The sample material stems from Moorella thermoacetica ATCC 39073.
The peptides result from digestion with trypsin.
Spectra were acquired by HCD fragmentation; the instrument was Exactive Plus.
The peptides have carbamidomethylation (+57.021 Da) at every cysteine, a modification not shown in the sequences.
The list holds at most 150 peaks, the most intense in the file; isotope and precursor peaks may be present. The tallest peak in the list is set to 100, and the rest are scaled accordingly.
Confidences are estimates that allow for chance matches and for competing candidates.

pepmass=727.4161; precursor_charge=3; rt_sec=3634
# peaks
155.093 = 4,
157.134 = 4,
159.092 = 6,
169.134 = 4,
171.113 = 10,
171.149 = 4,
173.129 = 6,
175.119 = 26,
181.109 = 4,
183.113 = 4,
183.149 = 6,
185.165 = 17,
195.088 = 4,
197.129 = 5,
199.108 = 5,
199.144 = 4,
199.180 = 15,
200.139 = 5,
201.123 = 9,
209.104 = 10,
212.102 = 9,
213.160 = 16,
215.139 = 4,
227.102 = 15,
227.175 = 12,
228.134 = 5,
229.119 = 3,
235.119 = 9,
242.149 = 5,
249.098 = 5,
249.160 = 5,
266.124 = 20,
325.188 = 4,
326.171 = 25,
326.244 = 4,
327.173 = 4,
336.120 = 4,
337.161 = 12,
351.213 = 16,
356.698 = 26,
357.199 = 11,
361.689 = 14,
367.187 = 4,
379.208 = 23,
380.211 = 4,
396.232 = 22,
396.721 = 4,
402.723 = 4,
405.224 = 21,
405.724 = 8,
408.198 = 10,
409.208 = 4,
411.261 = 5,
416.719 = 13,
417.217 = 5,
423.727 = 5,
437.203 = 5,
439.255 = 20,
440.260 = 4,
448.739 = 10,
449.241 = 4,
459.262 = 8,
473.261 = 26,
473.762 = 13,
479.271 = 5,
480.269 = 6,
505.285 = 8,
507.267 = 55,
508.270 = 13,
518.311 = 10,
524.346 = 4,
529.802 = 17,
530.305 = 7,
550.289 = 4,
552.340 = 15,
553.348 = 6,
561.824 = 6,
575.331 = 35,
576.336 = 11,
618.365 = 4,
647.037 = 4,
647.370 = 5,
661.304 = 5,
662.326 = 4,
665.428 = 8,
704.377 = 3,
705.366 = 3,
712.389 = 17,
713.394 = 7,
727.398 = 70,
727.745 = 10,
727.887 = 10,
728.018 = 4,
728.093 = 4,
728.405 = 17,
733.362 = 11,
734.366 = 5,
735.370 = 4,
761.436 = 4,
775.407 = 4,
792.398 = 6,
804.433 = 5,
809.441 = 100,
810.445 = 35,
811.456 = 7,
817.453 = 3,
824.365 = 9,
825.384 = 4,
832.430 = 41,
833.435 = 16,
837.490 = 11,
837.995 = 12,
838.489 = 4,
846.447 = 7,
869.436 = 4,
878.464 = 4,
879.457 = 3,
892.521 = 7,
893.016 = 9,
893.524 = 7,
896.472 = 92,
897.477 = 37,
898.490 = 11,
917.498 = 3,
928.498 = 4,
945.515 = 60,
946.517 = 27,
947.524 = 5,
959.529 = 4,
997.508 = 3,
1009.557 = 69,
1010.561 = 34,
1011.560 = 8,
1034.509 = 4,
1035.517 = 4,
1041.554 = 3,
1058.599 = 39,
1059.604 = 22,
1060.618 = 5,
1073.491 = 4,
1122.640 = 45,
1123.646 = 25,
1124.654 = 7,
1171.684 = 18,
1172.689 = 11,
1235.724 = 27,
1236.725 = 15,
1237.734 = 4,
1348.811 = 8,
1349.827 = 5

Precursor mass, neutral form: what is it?
In daltons, 2179.226, from (m/z − 1.00728) × 3.

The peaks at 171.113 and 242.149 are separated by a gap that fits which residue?
The residue mass of alanine (A) is 71.037, which matches the gap of 71.036.

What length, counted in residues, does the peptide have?
20 residues in total.

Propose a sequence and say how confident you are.
VAAHQPEVIIIISPHGPVFR
Probability: 0.99

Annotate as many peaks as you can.
809.441	y7
896.472	y8
1009.557	y9
945.515	b9
507.267	b5
1122.640	y10
832.430	b8
1058.599	b10
897.477	y8 M+1
575.331	y5
810.445	y7 M+1
1010.561	y9 M+1
946.517	b9 M+1
1235.724	y11
356.698	y6^2
473.261	b9^2
175.119	y1
326.171	internal PEV
1123.646	y10 M+1
379.208	b4
1059.604	b10 M+1
405.224	y7^2
439.255	internal PEVI
266.124	internal HQ
1171.684	b11
185.165	internal VI-CO
712.389	y6
529.802	b10^2
213.160	internal VI
351.213	a4
833.435	b8 M+1
1236.725	y11 M+1
199.180	internal II-CO
227.102	internal PE
552.340	internal PEVII
416.719	b8^2
508.270	b5 M+1
473.762	b9^2 M+1
837.995	y15^2 M+1
337.161	internal AHQ
227.175	internal II
733.362	b7
1172.689	b11 M+1
357.199	y6^2 M+1
576.336	y5 M+1
837.490	y15^2
518.311	y4
209.104	internal AH
448.739	y8^2
171.113	b2
408.198	internal AAHQ
893.016	y16-H2O^2 M+1
235.119	internal PH
201.123	internal IS
405.724	y7^2 M+1
1348.811	y12
505.285	y9^2
1011.560	y9 M+2
892.521	y16-H2O^2
713.394	y6 M+1
530.305	b10^2 M+1
893.524	y16-H2O^2 M+2
1124.654	y10 M+2
173.129	internal IS-CO
561.824	y10^2
553.348	internal PEVII M+1
734.366	b7 M+1
947.524	b9 M+2
411.261	internal IISP
804.433	a8
647.370	y17^3 M+1
197.129	internal PV
479.271	a5
242.149	b3
417.217	b8^2 M+1
199.108	internal PE-CO
169.134	internal PV-CO
327.173	internal PEV M+1
878.464	y8-H2O
449.241	y8^2 M+1
183.113	internal IS-H2O
181.109	internal AH-CO
1237.734	y11 M+2
326.244	internal VII
647.037	y17^3
367.187	b7^2
838.489	y15^2 M+2
195.088	internal HG
618.365	y11^2
735.370	b7 M+2
380.211	b4 M+1
440.260	internal PEVI M+1
229.119	internal EV
705.366	a7